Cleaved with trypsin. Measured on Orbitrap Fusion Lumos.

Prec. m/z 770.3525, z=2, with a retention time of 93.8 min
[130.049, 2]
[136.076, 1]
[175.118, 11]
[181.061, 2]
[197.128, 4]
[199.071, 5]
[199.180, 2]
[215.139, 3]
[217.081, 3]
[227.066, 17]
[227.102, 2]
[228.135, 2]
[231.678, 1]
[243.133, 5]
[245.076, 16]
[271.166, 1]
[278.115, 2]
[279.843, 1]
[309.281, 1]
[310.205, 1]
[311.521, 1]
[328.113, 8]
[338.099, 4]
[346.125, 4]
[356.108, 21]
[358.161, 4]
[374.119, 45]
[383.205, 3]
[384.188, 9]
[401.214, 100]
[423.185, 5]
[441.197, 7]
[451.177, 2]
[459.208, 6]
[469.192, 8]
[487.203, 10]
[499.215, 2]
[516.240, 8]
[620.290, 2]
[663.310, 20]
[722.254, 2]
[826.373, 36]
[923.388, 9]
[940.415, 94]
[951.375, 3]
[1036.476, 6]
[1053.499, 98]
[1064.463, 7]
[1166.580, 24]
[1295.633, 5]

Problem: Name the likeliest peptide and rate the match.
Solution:
  EDEIINYFDPER | almost certain, 99%

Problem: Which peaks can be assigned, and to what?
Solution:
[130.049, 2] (unknown)
[136.076, 1] (Imm-Y)
[175.118, 11] (y1+)
[181.061, 2] (unknown)
[197.128, 4] (unknown)
[199.071, 5] (unknown)
[199.180, 2] (unknown)
[215.139, 3] (EI-CO internal)
[217.081, 3] (a2+)
[227.066, 17] (b2-H2O+)
[227.102, 2] (PE internal)
[228.135, 2] (IN internal)
[231.678, 1] (unknown)
[243.133, 5] (EI internal)
[245.076, 16] (b2+)
[271.166, 1] (unknown)
[278.115, 2] (NY internal)
[279.843, 1] (unknown)
[309.281, 1] (unknown)
[310.205, 1] (unknown)
[311.521, 1] (unknown)
[328.113, 8] (unknown)
[338.099, 4] (unknown)
[346.125, 4] (a3+)
[356.108, 21] (b3-H2O+)
[358.161, 4] (DEI internal)
[374.119, 45] (b3+)
[383.205, 3] (y3-H2O+)
[384.188, 9] (y3-NH3+)
[401.214, 100] (y3+)
[423.185, 5] (unknown)
[441.197, 7] (unknown)
[451.177, 2] (unknown)
[459.208, 6] (a4+)
[469.192, 8] (b4-H2O+)
[487.203, 10] (b4+)
[499.215, 2] (y4-NH3+)
[516.240, 8] (y4+)
[620.290, 2] (unknown)
[663.310, 20] (y5+)
[722.254, 2] (unknown)
[826.373, 36] (y6+)
[923.388, 9] (y7-NH3+)
[940.415, 94] (y7+)
[951.375, 3] (unknown)
[1036.476, 6] (y8-NH3+)
[1053.499, 98] (y8+)
[1064.463, 7] (unknown)
[1166.580, 24] (y9+)
[1295.633, 5] (y10+)

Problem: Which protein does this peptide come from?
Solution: NADH-dependent flavin oxidoreductase (D7S40_00280, A0A641A9I5), residues 338 to 349 (shared; other genes: 20).

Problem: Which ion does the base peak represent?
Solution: The m/z 401.214 peak is y3+, meaning the last 3 residues (PER), charge 1+.

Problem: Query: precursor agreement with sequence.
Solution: theoretical_mz=770.3517; error=+1.0 ppm.